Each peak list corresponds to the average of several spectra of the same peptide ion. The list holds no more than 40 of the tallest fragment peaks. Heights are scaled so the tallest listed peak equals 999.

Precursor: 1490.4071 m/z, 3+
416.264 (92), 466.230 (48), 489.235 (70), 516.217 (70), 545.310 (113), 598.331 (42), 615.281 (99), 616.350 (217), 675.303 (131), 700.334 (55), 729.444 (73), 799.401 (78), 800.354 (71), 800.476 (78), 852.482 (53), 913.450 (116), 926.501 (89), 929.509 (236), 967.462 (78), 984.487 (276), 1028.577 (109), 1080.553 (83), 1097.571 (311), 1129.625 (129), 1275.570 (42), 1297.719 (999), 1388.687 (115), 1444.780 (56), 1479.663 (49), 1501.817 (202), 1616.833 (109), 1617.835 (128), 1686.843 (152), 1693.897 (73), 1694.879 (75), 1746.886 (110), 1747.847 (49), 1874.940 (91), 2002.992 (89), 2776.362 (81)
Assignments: 416.264 -> y3 | 489.235 -> internal PLYD | 516.217 -> internal PASME | 545.310 -> y4 | 598.331 -> y5-H2O | 615.281 -> internal PASMEV | 616.350 -> y5 | 675.303 -> internal PLYDAD | 700.334 -> b7 | 729.444 -> y6 | 799.401 -> b8 | 800.476 -> y7 | 913.450 -> b9 | 929.509 -> y8 | 967.462 -> b10-NH3 | 984.487 -> b10 | 1028.577 -> y9 | 1080.553 -> b11-NH3 | 1097.571 -> b11 | 1129.625 -> y10 | 1297.719 -> y12 | 1388.687 -> y25++ | 1444.780 -> y13 | 1501.817 -> y14 | 1616.833 -> y15 | 1617.835 -> y15 isotope | 1686.843 -> y31++ | 1693.897 -> b17 | 1694.879 -> b17 isotope | 1874.940 -> y17 | 2002.992 -> y18 | 2776.362 -> y25
Candidates:
- IAPASMEVNALPSIADIPLYDADVQQ[+0.9840]EDGFPATVEALAEQIR [75%]
- IAPASMEVNALPSIADIPLYDADVQ[+0.9840]QEDGFPATVEALAEQIR [10%]
The fragments leave the site open.

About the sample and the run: The sample is from Escherichia coli. Tandem mass spectra were obtained by HCD.